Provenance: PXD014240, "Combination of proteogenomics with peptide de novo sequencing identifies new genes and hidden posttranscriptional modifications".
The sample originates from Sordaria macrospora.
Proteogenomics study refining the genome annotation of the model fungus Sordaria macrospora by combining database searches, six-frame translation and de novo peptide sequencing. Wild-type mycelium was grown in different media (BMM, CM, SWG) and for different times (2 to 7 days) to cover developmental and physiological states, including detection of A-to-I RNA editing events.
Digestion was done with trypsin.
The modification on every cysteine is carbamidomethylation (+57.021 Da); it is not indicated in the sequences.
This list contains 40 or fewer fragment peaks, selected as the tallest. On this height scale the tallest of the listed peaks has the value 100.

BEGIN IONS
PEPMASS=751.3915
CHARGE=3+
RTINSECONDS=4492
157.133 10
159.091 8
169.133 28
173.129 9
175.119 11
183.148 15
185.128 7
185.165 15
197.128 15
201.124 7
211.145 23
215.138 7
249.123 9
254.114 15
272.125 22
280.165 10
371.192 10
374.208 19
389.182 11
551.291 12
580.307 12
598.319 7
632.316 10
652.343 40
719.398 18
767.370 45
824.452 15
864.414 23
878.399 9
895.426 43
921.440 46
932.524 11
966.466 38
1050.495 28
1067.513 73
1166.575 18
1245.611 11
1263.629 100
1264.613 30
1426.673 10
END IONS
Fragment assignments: 175.119 y1 +R, 767.370 y6, 864.414 y7 +P, 921.440 y8 +G, 1050.495 y9 +E, 1264.613 y11 +TL, 185.128 b2 +AI, 157.133 a2, 389.182 int(PYQ)
Best match: AITQLYNIATLEGPYQETAR [good]
Theoretical neutral mass: 2251.1485 Da
Share of listed intensity explained: 25%
Bond coverage: 7 of 19
Protein: Mannosyl-oligosaccharide glucosidase (SMACR_02532, A0A8S8ZRW4)
Protein's organism: Sordaria macrospora
Neutral mass: 2251.153 Da
Peptide ends: one end was not made by the enzyme